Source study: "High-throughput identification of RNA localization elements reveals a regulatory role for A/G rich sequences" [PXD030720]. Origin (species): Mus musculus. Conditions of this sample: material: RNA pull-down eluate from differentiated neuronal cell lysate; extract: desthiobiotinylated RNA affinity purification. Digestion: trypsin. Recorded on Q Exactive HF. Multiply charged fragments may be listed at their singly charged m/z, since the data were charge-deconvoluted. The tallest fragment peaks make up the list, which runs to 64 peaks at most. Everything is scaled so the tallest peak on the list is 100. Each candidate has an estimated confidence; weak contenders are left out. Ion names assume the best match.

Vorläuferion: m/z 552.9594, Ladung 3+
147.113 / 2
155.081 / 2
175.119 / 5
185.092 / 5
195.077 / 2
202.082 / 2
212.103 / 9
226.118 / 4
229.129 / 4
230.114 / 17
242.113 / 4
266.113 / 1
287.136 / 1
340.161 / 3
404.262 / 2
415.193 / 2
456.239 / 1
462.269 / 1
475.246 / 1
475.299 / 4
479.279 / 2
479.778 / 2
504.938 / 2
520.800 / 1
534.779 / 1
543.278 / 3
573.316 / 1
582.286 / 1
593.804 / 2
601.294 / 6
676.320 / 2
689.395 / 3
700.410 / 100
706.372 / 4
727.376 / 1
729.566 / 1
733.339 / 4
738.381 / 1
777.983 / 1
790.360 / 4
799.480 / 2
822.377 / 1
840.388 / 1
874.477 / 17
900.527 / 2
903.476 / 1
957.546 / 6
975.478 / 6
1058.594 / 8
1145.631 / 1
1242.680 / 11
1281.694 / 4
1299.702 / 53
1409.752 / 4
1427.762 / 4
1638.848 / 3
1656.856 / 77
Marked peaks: y1 +R at 175.119; y3 +TK at 404.262; y4 +A at 475.299; y6 +PQ at 700.410; y7 +V at 799.480; y8 +T at 900.527; y9 +G at 957.546; y9++ at 479.279; y10 +T at 1058.594; y11 +S at 1145.631; y11++ at 573.316; y12 +P at 1242.680; y13 +G at 1299.702; y14 +Q at 1427.762; b3 +GAT at 230.114; b5 +QG at 415.193; y10-H2O++ at 520.800; y13-H2O at 1281.694; y14-H2O at 1409.752; b3-H2O at 212.103; b4-H2O at 340.161; b10-H2O at 840.388; internal GP at 155.081; internal PS at 185.092; internal PQ at 226.118; internal GPS at 242.113; internal TQG at 287.136; internal PSTGTV at 543.278; y9++ isotope at 479.778
Interpretation: GATQGPSTGTVPQATKR (prob. 0.99)
Mods: none
Error: -1.6 ppm
Bond coverage: 12 of 16
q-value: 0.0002
From protein: Zinc finger protein 830 (Znf830, Q8R1N0)
Location: 87-103